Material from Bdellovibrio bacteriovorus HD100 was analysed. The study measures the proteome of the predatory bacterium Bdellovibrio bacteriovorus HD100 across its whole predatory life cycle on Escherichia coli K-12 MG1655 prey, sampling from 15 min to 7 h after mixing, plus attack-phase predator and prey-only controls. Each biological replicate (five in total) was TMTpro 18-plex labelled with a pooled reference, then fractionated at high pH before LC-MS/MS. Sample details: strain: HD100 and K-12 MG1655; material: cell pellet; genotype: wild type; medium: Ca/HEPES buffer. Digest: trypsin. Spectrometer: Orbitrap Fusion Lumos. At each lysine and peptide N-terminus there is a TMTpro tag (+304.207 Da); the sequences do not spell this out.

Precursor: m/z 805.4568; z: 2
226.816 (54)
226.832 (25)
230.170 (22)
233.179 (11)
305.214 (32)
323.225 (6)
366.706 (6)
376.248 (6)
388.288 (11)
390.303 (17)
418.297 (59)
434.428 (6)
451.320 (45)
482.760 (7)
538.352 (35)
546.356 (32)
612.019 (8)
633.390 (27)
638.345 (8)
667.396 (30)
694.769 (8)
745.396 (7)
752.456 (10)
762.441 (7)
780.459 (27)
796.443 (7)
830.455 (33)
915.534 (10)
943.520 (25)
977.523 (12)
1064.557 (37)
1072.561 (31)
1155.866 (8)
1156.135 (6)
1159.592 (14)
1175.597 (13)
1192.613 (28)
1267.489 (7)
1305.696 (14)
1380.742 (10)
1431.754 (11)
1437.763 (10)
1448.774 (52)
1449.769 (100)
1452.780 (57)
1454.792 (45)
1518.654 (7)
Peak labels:
  451.320 y_1 +K
  538.352 y_2 +S
  667.396 y_3 +E
  830.455 y_4 +Y
  977.523 y_5 +F
  1064.557 y_6 +S
  1192.613 y_7 +Q
  418.297 b_1 +L
  546.356 b_2 +Q
  633.390 b_3 +S
  780.459 b_4 +F
  943.520 b_5 +Y
  1072.561 b_6 +E
  1159.592 b_7 +S
  1175.597 y_7-NH3
  762.441 b_4-H2O
  390.303 a_1
  752.456 a_4
  796.443 prec-H2O++
  305.214 cleaved tag
Best match: LQSFYESK
Assignment confidence: 99%
Modified residues: only the fixed ones
Chemical formula: C62[13C]14H118N12[15N]4O21
Precursor mass error: -1.1 ppm
Explained intensity: 50%
Backbone bonds with an ion: 7 of 7
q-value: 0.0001
Order not fixed by the main ion series: none